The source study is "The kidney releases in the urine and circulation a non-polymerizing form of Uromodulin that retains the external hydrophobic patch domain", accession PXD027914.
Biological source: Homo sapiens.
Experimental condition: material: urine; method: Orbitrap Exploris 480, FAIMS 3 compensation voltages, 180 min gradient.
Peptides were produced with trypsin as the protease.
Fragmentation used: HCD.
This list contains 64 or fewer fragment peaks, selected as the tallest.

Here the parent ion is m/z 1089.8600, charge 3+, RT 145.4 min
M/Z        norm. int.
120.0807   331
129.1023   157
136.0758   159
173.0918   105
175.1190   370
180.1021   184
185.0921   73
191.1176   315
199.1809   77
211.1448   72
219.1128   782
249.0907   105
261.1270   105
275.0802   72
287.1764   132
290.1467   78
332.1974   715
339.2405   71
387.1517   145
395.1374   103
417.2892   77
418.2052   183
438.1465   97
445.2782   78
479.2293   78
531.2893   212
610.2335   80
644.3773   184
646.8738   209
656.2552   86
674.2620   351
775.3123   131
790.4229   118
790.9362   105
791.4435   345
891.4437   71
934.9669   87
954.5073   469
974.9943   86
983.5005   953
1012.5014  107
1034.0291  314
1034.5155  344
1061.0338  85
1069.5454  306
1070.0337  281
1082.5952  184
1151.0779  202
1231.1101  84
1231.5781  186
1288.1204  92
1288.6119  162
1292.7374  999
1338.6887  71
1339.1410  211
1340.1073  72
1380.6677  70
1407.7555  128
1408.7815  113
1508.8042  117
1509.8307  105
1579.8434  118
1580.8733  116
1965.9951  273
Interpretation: FALLM(+15.99)TNC(+57.02)YATPSSN(+0.98)ATDPLKYFIIQDR (95%)
Mods: oxidation on M5, carbamidomethylation on C8 and deamidation on N15 | Explained intensity: 75% | Bonds covered: 21 of 27 | Residues whose order the peaks leave open: F1-A2, M5-T6, N7-C8, S13-N15, P19-L20
What each peak is: [(120.0807, "immonium F"), (136.0758, "immonium Y"), (173.0918, "internal AT"), (175.1190, "y1"), (185.0921, "internal PS"), (191.1176, "a2"), (211.1448, "internal PL"), (219.1128, "b2"), (249.0907, "internal M(+15.99)T"), (261.1270, "internal LM(+15.99)"), (275.0802, "internal NC(+57.02)"), (290.1467, "y2"), (332.1974, "b3"), (339.2405, "internal PLK"), (387.1517, "internal PSSN(+0.98)"), (395.1374, "internal C(+57.02)YA"), (417.2892, "a4"), (418.2052, "y3"), (438.1465, "internal NC(+57.02)Y"), (445.2782, "b4"), (531.2893, "y4"), (644.3773, "y5"), (646.8738, "y10²⁺"), (790.4229, "y13²⁺"), (791.4435, "y6"), (934.9669, "y16²⁺"), (954.5073, "y7"), (974.9943, "y17-NH3²⁺"), (983.5005, "y17²⁺"), (1034.0291, "y18²⁺"), (1061.0338, "y19-NH3²⁺"), (1069.5454, "y19²⁺"), (1082.5952, "y8"), (1151.0779, "y20²⁺"), (1288.1204, "y22²⁺"), (1288.6119, "y22²⁺ isotope"), (1292.7374, "y10"), (1407.7555, "y11"), (1508.8042, "y12"), (1579.8434, "y13"), (1965.9951, "y17")]